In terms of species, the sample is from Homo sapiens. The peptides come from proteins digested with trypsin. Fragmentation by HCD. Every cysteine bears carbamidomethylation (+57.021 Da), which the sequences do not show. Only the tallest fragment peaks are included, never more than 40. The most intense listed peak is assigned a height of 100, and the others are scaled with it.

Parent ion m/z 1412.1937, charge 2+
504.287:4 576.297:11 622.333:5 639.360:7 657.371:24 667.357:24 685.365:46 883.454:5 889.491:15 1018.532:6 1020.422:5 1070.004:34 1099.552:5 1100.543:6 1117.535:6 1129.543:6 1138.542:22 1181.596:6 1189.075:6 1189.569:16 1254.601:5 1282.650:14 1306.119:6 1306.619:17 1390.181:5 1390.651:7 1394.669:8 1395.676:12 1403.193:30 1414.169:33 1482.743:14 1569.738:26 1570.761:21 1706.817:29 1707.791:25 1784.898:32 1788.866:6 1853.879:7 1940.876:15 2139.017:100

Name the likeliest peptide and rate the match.
VLSFTHPTSFHSAETYESLLQCLR (confidence 0.99)

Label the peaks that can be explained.
2139.017 = y18+; 685.365 = b6+; 1070.004 = y18++; 1403.193 = parent-H2O++; 1706.817 = y14+; 1569.738 = y13+; 657.371 = a6+; 667.357 = b6-H2O+; 1138.542 = y19++; 1306.619 = y22++ iso1; 1189.569 = y20++ iso1; 889.491 = y7+; 1282.650 = y10+; 1482.743 = y12+; 1395.676 = b13-H2O+ iso1; 576.297 = y4+; 1394.669 = b13-H2O+; 1853.879 = y15+; 1189.075 = y20++; 1018.532 = y8+; 1129.543 = y19-H2O++; 1181.596 = y9+; 1306.119 = y22++; 883.454 = b8+; 1099.552 = b10-H2O+